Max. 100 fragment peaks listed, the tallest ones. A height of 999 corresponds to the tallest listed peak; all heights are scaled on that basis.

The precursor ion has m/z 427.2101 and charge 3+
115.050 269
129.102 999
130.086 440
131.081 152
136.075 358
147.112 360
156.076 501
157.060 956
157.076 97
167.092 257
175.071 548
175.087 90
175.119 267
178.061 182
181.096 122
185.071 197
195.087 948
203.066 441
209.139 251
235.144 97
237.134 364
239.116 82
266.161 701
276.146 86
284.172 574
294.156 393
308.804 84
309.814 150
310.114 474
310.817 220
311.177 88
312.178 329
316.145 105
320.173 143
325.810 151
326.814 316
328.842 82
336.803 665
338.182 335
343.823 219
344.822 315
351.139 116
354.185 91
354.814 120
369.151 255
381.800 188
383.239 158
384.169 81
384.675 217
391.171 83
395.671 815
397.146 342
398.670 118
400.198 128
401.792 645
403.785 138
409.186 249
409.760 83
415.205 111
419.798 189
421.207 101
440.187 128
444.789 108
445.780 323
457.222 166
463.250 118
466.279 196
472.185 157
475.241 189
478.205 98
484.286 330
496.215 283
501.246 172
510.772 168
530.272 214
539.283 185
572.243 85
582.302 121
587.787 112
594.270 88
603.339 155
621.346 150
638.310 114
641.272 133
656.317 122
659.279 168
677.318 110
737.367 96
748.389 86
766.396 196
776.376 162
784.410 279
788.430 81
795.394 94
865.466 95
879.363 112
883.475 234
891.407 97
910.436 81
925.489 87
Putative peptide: SDGHVYHTVHK (99%)
PTMs: none | Elemental formula: C56H82N18O17 | Theoretical neutral mass: 1278.6105 Da | Error: -1.6 ppm | Matched intensity: 45% | Bond coverage: 9 of 10 | Taxon: Homo sapiens | Order not fixed by the main ion series: S1-D2
Labelled peaks: 129.102 y(1)-18, 266.161 y(2)-18, 284.172 y(2), 175.071 a(2), 310.114 internal DGH, 203.066 b(2), 130.086 y(1)-17, 294.156 internal GHV, 147.112 y(1), 136.075 imm(Y), 397.146 b(4), 338.182 internal HTV, 484.286 y(4), 496.215 b(5), 784.410 y(6), 369.151 a(4), 883.475 y(7), 530.272 y(9)-18^2, 466.279 y(4)-18, 766.396 y(6)-18, 475.241 internal HTVH, 539.283 y(9)^2, 501.246 internal VYHT, 510.772 y(8)^2, 659.279 b(6), 457.222 internal GHVY, 383.239 y(3), 603.339 y(5)-18, 621.346 y(5), 320.173 internal HTV-18, 641.272 b(6)-18, 440.187 b(8)-18^2, 400.198 internal HVY, 398.670 b(7)^2, 587.787 y(10)-18^2, 421.207 parent-18^3, 478.205 b(5)-18, 865.466 y(7)-18, 311.177 y(5)^2

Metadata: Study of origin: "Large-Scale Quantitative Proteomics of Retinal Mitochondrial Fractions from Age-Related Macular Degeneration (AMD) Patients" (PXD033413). The specimen is from Homo sapiens. Conditions of this sample: material: retinal pigment epithelium, organelle-enriched fraction; clinical group: no AMD (Minnesota Grading System stage 1). The sample was digested using trypsin. The mass spectrometer used for acquisition was Orbitrap Fusion Lumos.